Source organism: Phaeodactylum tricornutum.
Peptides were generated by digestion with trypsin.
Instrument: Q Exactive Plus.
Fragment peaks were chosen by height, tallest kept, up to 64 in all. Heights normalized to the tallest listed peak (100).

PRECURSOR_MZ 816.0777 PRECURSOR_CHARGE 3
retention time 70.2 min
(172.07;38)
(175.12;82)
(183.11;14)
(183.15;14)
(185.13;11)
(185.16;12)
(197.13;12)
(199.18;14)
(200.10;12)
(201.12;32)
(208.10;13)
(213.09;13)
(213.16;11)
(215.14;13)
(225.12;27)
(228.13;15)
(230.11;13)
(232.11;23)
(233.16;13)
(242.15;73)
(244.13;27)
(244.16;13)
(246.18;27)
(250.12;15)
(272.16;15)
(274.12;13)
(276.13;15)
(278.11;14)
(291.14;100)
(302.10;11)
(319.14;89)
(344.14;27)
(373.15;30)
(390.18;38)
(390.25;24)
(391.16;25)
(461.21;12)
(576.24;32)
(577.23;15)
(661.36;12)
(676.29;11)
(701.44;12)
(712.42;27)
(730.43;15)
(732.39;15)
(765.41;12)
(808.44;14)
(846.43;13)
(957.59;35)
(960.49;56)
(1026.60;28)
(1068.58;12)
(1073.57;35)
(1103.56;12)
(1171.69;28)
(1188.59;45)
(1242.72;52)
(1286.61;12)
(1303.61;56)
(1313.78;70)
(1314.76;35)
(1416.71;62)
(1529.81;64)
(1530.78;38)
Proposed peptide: IQADDFQVLLDDINNAD[Carbamidomethyl]VSKR - 70% / none of these - 30%
Explained peaks:
- y(1), 175.12
- b(2)-NH3, 225.12
- b(2), 242.15
- internal-LDD, 344.14
- y(3), 390.25
- internal-DFQ, 391.16
- y(5), 661.36
- y(6), 732.39
- y(13)²⁺, 765.41
- y(7), 846.43
- y(8), 960.49
- y(9), 1073.57
- y(10), 1188.59
- y(11)-NH3, 1286.61
- y(11), 1303.61
- y(12), 1416.71
- y(13), 1529.81